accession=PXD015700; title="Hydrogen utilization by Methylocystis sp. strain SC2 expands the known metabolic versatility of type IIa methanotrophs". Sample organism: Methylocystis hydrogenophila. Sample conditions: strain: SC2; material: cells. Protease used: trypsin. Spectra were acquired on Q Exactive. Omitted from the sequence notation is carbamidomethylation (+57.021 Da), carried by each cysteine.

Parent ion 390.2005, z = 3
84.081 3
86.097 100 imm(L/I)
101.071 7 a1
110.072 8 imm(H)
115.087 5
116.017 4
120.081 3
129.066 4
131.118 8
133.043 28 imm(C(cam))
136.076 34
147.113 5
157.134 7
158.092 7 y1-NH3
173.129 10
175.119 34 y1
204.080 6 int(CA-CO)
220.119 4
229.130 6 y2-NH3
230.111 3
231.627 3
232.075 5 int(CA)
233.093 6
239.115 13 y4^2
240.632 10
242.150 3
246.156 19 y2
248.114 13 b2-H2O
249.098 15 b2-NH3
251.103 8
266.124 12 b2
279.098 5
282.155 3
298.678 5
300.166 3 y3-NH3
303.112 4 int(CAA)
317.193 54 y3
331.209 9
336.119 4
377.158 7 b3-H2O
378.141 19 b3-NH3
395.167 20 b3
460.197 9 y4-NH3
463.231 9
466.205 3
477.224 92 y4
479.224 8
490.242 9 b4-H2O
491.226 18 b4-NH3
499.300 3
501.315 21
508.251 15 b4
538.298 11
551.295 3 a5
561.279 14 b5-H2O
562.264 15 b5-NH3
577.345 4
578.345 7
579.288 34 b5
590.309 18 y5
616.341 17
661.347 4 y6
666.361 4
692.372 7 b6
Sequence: QHEIALCAAR
Conf.: 99%
PTMs: only the fixed ones; Calculated monoisotopic mass: 1167.5819 Da; Precursor error: -1.9 ppm; Explained intensity: 73%; Bond coverage: 8 of 9; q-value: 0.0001; Order not fixed by the main ion series: Q1-H2